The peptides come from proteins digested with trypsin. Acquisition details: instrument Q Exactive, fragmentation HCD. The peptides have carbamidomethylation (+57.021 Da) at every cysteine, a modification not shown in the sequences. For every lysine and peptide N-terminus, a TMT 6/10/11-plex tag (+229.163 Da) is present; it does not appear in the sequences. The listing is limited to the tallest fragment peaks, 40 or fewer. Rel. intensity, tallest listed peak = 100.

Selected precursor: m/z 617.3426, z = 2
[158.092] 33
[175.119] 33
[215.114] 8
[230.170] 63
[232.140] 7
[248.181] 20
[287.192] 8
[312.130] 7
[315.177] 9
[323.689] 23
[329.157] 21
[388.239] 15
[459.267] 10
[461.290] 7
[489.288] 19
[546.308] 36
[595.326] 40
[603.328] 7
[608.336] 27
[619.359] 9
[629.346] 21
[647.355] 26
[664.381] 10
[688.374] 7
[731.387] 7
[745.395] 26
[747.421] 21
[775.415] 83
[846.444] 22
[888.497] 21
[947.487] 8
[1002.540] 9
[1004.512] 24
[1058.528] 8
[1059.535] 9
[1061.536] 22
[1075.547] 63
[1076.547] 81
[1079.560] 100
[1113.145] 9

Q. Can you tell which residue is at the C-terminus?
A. R (arginine).

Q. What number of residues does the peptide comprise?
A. Peptide length = 10 residues.

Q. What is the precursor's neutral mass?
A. From (m/z − 1.00728) × 2 we get 1232.671 Da.

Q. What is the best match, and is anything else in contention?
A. GTTGTQLNGR
Reliability: near certain, 99%

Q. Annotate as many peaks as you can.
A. {"y1-NH3": 158.09, "y1": 175.12, "y2-NH3": 215.11, "whole tag": 230.17, "y2": 232.14, "b1": 287.19, "y3-NH3": 329.16, "b2": 388.24, "y4": 459.27, "a3": 461.29, "b3": 489.29, "b4": 546.31, "parent-H2O++": 608.34, "a5": 619.36, "b5-H2O": 629.35, "b5": 647.36, "y6": 688.37, "y7": 745.40, "a6": 747.42, "b6": 775.42, "y8": 846.44, "b7": 888.50, "y9": 947.49, "b8": 1002.54}

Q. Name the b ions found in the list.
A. b1, b2, b3, b4, b5, b6, b7 and b8.

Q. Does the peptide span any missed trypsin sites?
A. No missed sites.

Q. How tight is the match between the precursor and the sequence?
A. +2.5 ppm, based on a calculated m/z of 617.3411.

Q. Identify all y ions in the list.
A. y1, y2, y4, y6, y7, y8 and y9.